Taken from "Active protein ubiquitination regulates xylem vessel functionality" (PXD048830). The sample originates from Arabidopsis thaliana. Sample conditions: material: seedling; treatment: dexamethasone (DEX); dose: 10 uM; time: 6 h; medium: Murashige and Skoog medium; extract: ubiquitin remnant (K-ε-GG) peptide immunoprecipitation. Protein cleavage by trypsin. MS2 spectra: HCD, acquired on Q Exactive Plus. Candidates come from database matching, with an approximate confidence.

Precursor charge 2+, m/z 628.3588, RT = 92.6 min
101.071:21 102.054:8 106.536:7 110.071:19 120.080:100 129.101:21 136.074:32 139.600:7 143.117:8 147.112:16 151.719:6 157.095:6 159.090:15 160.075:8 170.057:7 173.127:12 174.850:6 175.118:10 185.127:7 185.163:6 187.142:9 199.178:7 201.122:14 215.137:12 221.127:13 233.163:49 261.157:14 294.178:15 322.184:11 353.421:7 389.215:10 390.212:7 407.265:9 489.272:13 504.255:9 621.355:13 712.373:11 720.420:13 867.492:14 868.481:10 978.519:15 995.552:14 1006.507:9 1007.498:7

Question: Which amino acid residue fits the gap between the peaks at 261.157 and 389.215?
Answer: Here the gap is 128.058, a match for glutamine (Q) with its residue mass of 128.059.

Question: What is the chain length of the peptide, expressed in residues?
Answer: Peptide length = 10 residues.

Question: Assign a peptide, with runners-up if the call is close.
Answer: FIQFVVDIFK
Confidence: 0.99
Other contenders: none in contention

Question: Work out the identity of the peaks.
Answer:
| m/z | ion |
|---|---|
| 101.071 | Imm-Q |
| 120.080 | Imm-F |
| 129.101 | y1-H2O |
| 147.112 | y1 |
| 233.163 | a2 |
| 261.157 | b2 |
| 294.178 | y2 |
| 389.215 | b3 |
| 407.265 | y3 |
| 489.272 | y8-H2O++ |
| 621.355 | y5 |
| 720.420 | y6 |
| 867.492 | y7 |
| 978.519 | y8-NH3 |
| 995.552 | y8 |

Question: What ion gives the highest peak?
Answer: What appears at m/z 120.080 is Imm-F, namely the immonium ion of phenylalanine.

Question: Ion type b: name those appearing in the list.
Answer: b2 and b3.

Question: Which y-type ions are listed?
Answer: y1, y2, y3, y5, y6, y7 and y8.

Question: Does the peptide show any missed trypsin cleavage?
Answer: No site was missed.